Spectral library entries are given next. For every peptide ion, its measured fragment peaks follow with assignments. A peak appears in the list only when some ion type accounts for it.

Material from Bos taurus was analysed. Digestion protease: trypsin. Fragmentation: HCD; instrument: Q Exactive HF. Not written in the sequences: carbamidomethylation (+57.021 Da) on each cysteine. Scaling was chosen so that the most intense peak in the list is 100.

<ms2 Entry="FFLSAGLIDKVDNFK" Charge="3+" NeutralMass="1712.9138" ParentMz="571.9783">
<Mz>147.113 216.097 267.149 284.198 295.145 329.180 408.224 523.257 574.820 623.326 653.850 710.399 750.424 775.404 865.431 978.518</Mz>
<I>16 13 100 7 35 11 9 18 7 8 16 12 7 21 24 21</I>
<ion>"y1" "int. SAG" "a2" "int. GLI" "b2" "int. LSAG" "b3" "y4" "y10++" "b6" "b12++" "y13++" "y6" "b14-H2O++" "y7" "y8"</ion>
</ms2>
Match confidence: 0.99

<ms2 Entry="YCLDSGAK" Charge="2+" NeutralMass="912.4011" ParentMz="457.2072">
<Mz>147.113 173.092 200.139 218.149 275.171 296.106 324.101 362.204 375.676 477.232 590.315 733.319 750.345</Mz>
<I>30 6 10 7 13 12 31 57 6 39 100 5 80</I>
<ion>"y1" "y4-NH3++" "y2-H2O" "y2" "y3" "a2" "b2" "y4" "y7++" "y5" "y6" "y7-NH3" "y7"</ion>
</ms2>
Match confidence: 0.99

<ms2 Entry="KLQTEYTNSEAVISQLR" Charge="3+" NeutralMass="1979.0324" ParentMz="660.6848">
<Mz>175.119 288.204 370.244 416.261 503.293 533.259 600.336 616.377 715.442 763.395 786.481</Mz>
<I>32 9 10 15 73 11 17 100 34 13 45</I>
<ion>"y1" "y2" "b3" "y3" "y4" "b9++" "b5" "y5" "y6" "b6" "y7"</ion>
</ms2>
Match confidence: 0.99

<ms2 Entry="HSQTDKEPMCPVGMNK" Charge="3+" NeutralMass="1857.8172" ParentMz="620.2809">
<Mz>147.113 169.134 197.129 201.106 216.098 225.099 229.101 244.129 261.155 353.154 357.160 389.132 404.683 413.688 449.217 454.205 517.235 551.224 569.232 585.256 607.751 614.279 645.339 697.323 734.319 799.837 805.369 808.354 826.371 936.410 1033.466</Mz>
<I>24 14 14 22 12 56 21 21 37 10 15 32 22 14 44 17 28 17 40 18 12 25 100 17 11 11 48 34 14 19 59</I>
<ion>"y1" "int. PV-CO" "int. PV" "int. PM-CO" "int. SQ" "b2" "int. PM" "y2-NH3" "y2" "b3" "int. CPV" "int. PMC" "b7-H2O++" "b7++" "y4" "b4" "y9++" "b5-H2O" "b5" "int. PMCPV" "b10++" "precursor-H2O+++" "y6" "b6" "b13++" "b14++" "y7" "b7-H2O" "b7" "y8" "y9"</ion>
</ms2>
Match confidence: 0.99